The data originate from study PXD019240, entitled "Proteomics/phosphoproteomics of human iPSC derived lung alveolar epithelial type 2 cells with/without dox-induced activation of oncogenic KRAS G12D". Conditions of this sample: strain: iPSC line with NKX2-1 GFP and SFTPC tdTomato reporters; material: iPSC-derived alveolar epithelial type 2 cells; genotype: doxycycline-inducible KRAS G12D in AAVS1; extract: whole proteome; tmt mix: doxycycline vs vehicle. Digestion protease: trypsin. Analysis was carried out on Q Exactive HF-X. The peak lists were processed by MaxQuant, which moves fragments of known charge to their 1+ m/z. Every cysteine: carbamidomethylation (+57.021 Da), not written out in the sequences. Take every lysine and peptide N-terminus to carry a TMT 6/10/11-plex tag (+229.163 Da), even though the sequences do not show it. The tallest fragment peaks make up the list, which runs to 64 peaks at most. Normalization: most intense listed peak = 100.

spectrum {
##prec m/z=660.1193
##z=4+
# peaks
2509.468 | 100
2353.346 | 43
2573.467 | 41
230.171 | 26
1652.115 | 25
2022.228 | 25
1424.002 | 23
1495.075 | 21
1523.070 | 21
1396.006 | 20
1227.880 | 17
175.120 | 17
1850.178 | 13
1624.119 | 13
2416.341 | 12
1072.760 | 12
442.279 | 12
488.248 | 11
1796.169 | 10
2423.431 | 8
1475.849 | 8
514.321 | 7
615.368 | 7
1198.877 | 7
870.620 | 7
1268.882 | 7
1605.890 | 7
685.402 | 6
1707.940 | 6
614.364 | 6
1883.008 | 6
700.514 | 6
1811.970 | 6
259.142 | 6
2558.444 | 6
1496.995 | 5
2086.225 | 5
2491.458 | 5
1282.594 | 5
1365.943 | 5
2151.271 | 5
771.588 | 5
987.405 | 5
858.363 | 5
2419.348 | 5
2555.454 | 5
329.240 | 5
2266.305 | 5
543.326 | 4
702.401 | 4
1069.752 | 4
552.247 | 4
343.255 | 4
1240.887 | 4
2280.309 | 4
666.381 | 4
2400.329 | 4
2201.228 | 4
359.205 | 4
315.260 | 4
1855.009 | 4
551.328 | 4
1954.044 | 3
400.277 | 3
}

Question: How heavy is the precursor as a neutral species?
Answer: 2636.448 Da; that is (m/z − 1.00728) times 4.

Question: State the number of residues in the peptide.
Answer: It contains 17 residues.

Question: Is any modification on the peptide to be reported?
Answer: Yes: oxidation on M10 and oxidation on M15.

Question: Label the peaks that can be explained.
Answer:
y1: 175.120
y4: 552.247
b1: 343.255
b2: 700.514
b4: 870.620
b5: 1227.880
b7: 1424.002
b8: 1523.070
b9: 1652.115
b13: 2086.225
y2-NH3: 259.142
y3-CH4SO: 359.205
y4-CH4SO: 488.248
b11-CH4SO: 1850.178
b13-CH4SO: 2022.228
b14-CH4SO: 2151.271
a1: 315.260
a3: 771.588
a7: 1396.006
a8: 1495.075
a9: 1624.119
cleaved tag: 230.171

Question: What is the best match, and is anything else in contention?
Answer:
- IKVAKPVVEM[+15.9949]DGDEM[+15.9949]TR (very strong)

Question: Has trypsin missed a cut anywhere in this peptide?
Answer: Uncut after K2; total 1.

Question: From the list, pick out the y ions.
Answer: y1 and y4.